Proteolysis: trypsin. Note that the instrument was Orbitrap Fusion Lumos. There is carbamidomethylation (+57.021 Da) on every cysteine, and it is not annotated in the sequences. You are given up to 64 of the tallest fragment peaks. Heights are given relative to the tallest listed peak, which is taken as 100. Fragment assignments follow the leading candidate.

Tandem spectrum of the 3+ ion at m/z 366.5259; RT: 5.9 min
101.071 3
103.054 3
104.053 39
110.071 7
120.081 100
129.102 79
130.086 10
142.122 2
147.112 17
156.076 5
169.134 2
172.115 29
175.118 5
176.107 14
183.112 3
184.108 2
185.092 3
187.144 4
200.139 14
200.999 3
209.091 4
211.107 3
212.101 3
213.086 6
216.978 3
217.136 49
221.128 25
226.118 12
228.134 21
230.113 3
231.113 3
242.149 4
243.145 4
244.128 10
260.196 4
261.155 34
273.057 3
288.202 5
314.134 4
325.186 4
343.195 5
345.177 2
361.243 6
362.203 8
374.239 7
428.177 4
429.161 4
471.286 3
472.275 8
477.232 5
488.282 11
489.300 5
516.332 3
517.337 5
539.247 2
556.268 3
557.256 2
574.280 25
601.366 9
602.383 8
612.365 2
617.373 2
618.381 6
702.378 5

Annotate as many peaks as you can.
147.112	y1 +K
261.155	y2 +N
362.203	y3 +T
477.232	y4 +D
574.280	y5 +P
702.378	y6 +K
129.102	y1-H2O
130.086	y1-NH3
243.145	y2-H2O
244.128	y2-NH3
345.177	y3-NH3
230.113	y4-H2O^2
556.268	y5-H2O
557.256	y5-NH3
231.113	b2-H2O
221.128	a2
314.134	internal-PDT
428.177	internal-PDTN
120.081	immonium F

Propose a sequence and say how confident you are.
FTFKPDTNK [99%]